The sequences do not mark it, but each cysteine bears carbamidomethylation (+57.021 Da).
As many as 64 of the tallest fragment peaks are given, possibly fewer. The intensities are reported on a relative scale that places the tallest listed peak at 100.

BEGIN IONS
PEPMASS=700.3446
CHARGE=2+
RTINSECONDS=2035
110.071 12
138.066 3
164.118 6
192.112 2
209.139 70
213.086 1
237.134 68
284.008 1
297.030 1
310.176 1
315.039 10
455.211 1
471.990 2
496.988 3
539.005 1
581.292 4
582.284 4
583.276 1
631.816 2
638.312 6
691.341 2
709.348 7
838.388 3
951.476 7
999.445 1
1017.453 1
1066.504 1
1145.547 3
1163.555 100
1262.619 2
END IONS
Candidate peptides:
1. HVPDLEAGPSSYK	very high, 99%
PTMs: none | Chemical formula: C62H94N16O21 | Calculated monoisotopic mass: 1398.6779 Da | Precursor error: -2.4 ppm | Organism: Homo sapiens | Precursor neutral mass: 1398.675 Da | Stretches of unproven order: P9-S11, Y12-K13
Labelled peaks: 1163.555: y11 | 209.139: a2 | 237.134: b2 | 110.071: immonium H | 951.476: y9 | 709.348: y7 | 638.312: y6 | 581.292: y5 | 582.284: y11++ | 1145.547: y11-H2O | 838.388: y8 | 1262.619: y12 | 631.816: y12++ | 691.341: b6 | 310.176: y2 | 213.086: PD internal | 1066.504: y10 | 455.211: PDLE internal

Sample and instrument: organism=Homo sapiens. Method used for fragmentation: HCD.